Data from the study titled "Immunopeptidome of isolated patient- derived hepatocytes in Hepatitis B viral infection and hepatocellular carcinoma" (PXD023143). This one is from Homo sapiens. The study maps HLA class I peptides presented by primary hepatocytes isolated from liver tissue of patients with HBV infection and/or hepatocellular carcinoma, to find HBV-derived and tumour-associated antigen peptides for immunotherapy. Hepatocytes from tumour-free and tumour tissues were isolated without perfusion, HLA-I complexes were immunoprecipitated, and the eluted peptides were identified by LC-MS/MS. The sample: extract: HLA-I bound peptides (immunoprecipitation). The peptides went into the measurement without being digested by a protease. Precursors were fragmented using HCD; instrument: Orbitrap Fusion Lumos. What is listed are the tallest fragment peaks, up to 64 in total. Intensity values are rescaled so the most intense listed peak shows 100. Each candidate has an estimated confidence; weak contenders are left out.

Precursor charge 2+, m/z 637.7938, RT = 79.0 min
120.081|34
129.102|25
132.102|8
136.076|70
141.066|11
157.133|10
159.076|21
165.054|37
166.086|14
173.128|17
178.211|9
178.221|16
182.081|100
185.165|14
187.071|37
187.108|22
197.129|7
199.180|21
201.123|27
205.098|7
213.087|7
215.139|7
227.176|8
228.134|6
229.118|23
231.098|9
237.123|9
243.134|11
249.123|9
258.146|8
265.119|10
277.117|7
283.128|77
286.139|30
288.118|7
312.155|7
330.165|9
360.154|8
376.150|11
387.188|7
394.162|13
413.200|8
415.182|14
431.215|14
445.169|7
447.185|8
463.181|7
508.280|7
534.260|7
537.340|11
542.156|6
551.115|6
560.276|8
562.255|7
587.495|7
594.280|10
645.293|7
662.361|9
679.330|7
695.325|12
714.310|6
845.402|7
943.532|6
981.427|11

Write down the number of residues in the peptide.
Length: 11 residues.

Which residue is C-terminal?
It is tyrosine (Y).

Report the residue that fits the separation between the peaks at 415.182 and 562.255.
The gap comes to 147.073. The residue that fits is phenylalanine (F), residue mass 147.068.

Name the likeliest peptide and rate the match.
GEVEFTSLETY [almost certain, 99%]

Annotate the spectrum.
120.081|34 [immonium F]
129.102|25 [?]
132.102|8 [?]
136.076|70 [immonium Y]
141.066|11 [?]
157.133|10 [?]
159.076|21 [a2]
165.054|37 [?]
166.086|14 [?]
173.128|17 [int(SL-CO)]
178.211|9 [?]
178.221|16 [?]
182.081|100 [y1]
185.165|14 [?]
187.071|37 [b2]
187.108|22 [?]
197.129|7 [?]
199.180|21 [?]
201.123|27 [int(SL)]
205.098|7 [?]
213.087|7 [int(ET-H2O)]
215.139|7 [int(LE-CO)]
227.176|8 [?]
228.134|6 [?]
229.118|23 [int(EV)]
231.098|9 [int(ET)]
237.123|9 [?]
243.134|11 [int(LE)]
249.123|9 [int(FT)]
258.146|8 [a3]
265.119|10 [y2-H2O]
277.117|7 [int(EF)]
283.128|77 [y2]
286.139|30 [b3]
288.118|7 [?]
312.155|7 [int(SLE-H2O)]
330.165|9 [int(SLE)]
360.154|8 [?]
376.150|11 [?]
387.188|7 [a4]
394.162|13 [y3-H2O]
413.200|8 [?]
415.182|14 [b4]
431.215|14 [int(TSLE)]
445.169|7 [?]
447.185|8 [?]
463.181|7 [?]
508.280|7 [?]
534.260|7 [?]
537.340|11 [?]
542.156|6 [?]
551.115|6 [?]
560.276|8 [?]
562.255|7 [b5]
587.495|7 [?]
594.280|10 [y5-H2O]
645.293|7 [b6-H2O]
662.361|9 [?]
679.330|7 [?]
695.325|12 [y6-H2O]
714.310|6 [?]
845.402|7 [b8-H2O]
943.532|6 [?]
981.427|11 [?]

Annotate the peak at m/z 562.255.
m/z 562.255 is due to b5, that is, the first 5 residues (GEVEF), charge 1+.

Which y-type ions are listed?
y1 and y2.

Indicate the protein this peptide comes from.
D-beta-hydroxybutyrate dehydrogenase, mitochondrial (BDH1, Q02338), residues 151 to 161.